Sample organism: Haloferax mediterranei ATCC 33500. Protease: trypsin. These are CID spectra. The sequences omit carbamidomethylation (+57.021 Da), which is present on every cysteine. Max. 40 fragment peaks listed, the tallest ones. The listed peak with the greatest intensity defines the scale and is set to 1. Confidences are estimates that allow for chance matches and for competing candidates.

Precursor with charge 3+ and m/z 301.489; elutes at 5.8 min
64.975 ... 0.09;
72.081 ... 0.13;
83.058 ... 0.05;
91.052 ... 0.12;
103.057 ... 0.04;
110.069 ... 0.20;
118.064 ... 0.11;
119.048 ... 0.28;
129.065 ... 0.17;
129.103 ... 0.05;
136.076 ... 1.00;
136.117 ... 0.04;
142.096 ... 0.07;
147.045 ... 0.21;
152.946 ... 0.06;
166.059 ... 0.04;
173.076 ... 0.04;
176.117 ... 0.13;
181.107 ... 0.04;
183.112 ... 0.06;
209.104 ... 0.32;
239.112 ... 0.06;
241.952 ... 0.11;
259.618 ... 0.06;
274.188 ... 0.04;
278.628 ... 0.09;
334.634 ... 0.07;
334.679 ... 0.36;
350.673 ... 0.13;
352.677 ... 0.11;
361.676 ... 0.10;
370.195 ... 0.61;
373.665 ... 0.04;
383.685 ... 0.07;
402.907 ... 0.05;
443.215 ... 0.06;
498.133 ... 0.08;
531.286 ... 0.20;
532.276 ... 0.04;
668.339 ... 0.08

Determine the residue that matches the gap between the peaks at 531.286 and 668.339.
The residue matching the gap of 137.053 is histidine (H), residue mass 137.059.

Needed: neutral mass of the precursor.
Multiplying (m/z − 1.00728) by 3 gives a neutral mass of 901.445 Da.

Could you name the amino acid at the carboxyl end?
Arginine (R)

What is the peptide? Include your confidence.
  YAHEQVR	95%

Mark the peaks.
imm. Y at 136.076; y6²⁺ at 370.195; y5²⁺ at 334.679; internal AH at 209.104; imm. H at 110.069; y4 at 531.286; imm. V at 72.081; y6-NH3²⁺ at 361.676; y5 at 668.339; y2 at 274.188; internal AH-CO at 181.107

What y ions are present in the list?
y2, y4, y5 and y6.